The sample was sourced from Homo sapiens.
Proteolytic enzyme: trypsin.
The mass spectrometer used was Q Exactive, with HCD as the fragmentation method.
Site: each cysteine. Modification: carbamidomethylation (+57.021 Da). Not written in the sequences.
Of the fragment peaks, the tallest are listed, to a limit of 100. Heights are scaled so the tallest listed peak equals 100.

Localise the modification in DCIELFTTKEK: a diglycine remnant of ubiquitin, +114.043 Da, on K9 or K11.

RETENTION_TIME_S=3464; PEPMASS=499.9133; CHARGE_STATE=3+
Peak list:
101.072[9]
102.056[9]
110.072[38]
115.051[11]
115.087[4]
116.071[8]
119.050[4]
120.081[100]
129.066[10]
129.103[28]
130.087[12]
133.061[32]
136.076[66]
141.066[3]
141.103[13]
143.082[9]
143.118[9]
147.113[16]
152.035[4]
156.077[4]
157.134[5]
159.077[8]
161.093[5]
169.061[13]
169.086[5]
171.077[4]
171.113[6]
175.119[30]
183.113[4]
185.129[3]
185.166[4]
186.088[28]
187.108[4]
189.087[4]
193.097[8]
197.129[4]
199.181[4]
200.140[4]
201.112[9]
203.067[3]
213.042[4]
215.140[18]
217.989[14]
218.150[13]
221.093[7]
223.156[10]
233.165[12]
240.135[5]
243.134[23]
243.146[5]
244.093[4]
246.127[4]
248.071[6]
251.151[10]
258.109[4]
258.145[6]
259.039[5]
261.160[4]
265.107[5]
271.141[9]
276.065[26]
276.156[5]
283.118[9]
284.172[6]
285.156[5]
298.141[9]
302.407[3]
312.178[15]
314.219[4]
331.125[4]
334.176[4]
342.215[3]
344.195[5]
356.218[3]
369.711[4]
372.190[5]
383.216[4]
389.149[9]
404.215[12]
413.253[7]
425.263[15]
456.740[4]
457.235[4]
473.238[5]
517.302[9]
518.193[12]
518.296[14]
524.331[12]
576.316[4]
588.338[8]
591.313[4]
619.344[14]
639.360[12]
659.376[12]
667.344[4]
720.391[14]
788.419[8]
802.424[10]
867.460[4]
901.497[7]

When tested against y1 at 147.113 and y2 at 276.156, the placement at K9 holds and the placement at K11 does not. Site: K9. Peptide: DCIELFTTK(gg)EK.

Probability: 99%
Ion assignments: 120.08 immonium F, 129.10 y1-18, 276.07 b2, 147.11 y1, 720.39 y5, 619.34 y4, 518.30 y3, 130.09 y1-17, 518.19 b4, 102.06 immonium E, 389.15 b3, 248.07 a2, 258.15 y2-18, 276.16 y2, 473.24 int(TK(gg)E), 867.46 y6, 356.22 int(IEL)